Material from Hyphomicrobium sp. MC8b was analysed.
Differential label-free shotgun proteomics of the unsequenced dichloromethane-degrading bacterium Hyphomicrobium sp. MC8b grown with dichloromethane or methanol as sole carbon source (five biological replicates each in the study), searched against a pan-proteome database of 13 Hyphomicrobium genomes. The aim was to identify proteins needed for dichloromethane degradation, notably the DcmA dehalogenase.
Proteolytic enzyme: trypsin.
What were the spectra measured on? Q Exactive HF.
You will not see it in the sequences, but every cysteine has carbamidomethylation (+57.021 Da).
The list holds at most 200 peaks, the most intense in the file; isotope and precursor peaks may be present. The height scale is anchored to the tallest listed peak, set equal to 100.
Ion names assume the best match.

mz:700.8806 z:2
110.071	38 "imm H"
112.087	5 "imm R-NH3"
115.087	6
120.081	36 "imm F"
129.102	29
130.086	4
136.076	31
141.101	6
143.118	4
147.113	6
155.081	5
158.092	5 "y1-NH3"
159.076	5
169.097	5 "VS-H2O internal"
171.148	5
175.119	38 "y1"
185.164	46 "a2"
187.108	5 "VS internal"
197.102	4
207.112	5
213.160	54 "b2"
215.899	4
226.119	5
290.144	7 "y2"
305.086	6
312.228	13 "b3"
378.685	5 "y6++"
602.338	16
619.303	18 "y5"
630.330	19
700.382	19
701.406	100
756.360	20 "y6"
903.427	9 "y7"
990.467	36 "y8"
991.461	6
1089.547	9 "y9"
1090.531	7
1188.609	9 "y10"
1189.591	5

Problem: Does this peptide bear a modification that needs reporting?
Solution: No, none to report.

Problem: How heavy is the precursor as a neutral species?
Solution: Neutral mass: 1399.747 Da; formula: (m/z − 1.00728) × 2.

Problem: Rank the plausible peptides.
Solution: LVVVSFHSLEDR
P(correct): 99%
Could also be: n/a

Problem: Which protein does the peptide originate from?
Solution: Ribosomal RNA small subunit methyltransferase H (rsmH, A0A1I7MU35, Hyphomicrobium facile), residues 251 to 262 (not unique: other genes encoding it, 1).

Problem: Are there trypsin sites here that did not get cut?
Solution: No site was missed.